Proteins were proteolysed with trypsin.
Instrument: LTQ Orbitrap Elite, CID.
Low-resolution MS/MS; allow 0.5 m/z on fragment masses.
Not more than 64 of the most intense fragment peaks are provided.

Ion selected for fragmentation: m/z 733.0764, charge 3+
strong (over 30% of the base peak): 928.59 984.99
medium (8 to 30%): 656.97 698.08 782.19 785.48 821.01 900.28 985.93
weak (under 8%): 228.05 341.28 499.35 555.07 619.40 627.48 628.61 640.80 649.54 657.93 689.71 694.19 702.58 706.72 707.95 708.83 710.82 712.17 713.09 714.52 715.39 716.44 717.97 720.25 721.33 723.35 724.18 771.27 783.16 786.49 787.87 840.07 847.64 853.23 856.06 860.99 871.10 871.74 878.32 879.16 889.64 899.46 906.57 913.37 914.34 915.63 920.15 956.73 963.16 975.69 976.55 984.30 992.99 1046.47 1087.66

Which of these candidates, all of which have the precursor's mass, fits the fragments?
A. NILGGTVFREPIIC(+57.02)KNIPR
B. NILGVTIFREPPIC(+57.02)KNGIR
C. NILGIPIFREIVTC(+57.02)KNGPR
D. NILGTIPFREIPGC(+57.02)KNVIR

A fits best. Matched b and y fragment ions: 16 for A, 5 for B, 8 for C and 8 for D.

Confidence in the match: very likely, 90%
Annotated peaks: 499.35 [y4], 627.48 [y5 +K], 928.59 [y16²⁺], 341.28 [b3 +NIL], 1087.66 [b10], 649.54 [b12²⁺ +PI], 785.48 [b8-NH3], 900.28 [y7 or y15²⁺], 628.61 [y5 M+1], 786.49 [b8-NH3 M+1]